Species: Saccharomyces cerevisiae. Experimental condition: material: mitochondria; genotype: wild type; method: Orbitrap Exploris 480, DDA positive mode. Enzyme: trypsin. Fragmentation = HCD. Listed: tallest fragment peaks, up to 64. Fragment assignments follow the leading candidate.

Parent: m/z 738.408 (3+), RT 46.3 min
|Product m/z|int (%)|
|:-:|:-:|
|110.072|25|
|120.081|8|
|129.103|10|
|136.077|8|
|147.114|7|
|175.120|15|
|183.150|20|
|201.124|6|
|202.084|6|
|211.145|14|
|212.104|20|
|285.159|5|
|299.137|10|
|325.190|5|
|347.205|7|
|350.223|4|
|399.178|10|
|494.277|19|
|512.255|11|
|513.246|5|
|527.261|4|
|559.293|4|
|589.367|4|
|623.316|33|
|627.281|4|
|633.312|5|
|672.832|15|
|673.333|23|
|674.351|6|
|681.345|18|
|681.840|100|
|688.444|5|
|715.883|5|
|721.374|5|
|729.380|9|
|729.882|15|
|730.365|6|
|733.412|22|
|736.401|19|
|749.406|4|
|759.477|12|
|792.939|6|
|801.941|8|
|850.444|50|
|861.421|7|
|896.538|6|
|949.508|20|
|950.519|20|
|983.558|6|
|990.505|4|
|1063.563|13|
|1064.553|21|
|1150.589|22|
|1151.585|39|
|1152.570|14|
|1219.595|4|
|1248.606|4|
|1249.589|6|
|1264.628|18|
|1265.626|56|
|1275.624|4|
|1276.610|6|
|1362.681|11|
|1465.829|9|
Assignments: imm. H at 110.072, imm. F at 120.081, y1 at 175.120, b3 at 399.178, b4 at 512.255, y5 at 589.367, y6 at 688.444, y14++ at 733.412, y7 at 759.477, y15-H2O++ at 792.939, y15++ at 801.941, y8 at 896.538, y9 at 983.558, y14 at 1465.829
Ranked matches:
1. NFHLVHPSANISHAVLSTIR (confidence 99%)
Chemical formula: C99H157N31O27; Theoretical neutral mass: 2212.1865 Da; Bonds covered: 10 of 19